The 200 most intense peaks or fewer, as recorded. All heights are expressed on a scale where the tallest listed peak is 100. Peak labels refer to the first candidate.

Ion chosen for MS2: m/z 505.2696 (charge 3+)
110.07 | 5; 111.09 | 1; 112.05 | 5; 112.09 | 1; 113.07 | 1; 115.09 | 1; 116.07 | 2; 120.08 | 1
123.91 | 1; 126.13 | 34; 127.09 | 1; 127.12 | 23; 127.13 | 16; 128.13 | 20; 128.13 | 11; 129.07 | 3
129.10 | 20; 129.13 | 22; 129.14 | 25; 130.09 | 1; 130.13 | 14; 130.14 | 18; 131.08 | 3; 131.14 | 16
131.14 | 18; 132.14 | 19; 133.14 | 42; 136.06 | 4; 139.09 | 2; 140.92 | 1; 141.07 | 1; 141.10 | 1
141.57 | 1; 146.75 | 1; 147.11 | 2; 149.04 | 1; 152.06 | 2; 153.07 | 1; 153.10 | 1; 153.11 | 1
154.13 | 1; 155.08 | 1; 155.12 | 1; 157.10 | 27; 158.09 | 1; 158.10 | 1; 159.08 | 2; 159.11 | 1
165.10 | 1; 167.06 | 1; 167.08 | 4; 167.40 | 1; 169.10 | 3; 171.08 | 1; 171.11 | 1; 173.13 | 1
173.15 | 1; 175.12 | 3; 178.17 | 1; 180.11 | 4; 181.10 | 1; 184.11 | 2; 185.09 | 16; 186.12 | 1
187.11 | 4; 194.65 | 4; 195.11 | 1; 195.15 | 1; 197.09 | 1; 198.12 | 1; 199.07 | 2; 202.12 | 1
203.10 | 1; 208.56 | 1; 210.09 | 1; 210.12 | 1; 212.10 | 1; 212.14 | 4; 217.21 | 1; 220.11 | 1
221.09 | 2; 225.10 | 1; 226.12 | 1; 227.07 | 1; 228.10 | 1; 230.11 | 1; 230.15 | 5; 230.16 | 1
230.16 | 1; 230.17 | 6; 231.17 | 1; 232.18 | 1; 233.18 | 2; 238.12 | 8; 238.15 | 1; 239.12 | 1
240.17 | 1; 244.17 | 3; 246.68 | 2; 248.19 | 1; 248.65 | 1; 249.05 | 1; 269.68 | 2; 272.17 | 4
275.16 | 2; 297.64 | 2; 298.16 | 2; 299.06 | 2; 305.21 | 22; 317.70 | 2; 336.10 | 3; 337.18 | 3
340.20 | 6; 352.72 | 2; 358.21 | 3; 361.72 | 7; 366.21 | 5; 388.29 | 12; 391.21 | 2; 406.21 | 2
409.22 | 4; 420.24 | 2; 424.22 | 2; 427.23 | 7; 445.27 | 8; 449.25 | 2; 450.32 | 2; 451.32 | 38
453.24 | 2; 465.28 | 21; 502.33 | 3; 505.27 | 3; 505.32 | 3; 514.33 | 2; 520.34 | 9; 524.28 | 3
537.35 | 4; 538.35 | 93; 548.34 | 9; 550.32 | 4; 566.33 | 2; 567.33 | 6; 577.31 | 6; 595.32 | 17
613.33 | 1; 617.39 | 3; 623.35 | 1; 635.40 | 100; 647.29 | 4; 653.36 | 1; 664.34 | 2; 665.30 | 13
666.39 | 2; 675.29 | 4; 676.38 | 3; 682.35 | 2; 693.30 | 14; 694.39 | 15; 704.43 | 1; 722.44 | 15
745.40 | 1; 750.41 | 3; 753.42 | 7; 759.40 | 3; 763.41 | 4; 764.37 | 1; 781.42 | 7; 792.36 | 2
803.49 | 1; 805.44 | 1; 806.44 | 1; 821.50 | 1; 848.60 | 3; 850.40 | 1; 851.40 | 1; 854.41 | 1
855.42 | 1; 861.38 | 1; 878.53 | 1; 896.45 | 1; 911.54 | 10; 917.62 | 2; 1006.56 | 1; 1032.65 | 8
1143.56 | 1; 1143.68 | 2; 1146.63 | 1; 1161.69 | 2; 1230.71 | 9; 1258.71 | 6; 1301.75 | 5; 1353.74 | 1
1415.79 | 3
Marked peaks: 451.32: y1, 538.35: y2, 269.68: y2++, 635.40: y3, 520.34: y2-H2O, 617.39: y3-H2O, 704.43: y4-H3PO4, 352.72: y4-H3PO4++, 694.39: b3-H2O, 781.42: b4-H3PO4, 861.38: b4-H2O, 505.27: parent+++, 120.08: imm. F, 305.21: cleaved tag, 126.13: reporter ion, 127.12: reporter ion, 127.13: reporter ion, 128.13: reporter ion, 128.13: reporter ion, 129.13: reporter ion, 129.14: reporter ion, 130.13: reporter ion, 130.14: reporter ion, 131.14: reporter ion, 131.14: reporter ion, 132.14: reporter ion, 133.14: reporter ion
Rank 1: [+304.2071]-YFPS[+79.9663]PSK[+304.2071] - medium, 80%; alternatively something unlisted - very low, 20%
Measured neutral mass: 1512.787 Da

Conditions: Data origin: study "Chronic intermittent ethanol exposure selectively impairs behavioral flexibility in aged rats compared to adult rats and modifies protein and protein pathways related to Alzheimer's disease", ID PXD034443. The sample comes from Rattus norvegicus. Recorded for this sample: material: hippocampus; time: young adult (8 weeks old at start); extract: phosphopeptide enrichment; tmt mix: ethanol gavage and water gavage rats; fraction: 10. Peptides were produced with trypsin as the protease. Analysis was carried out on Q Exactive HF.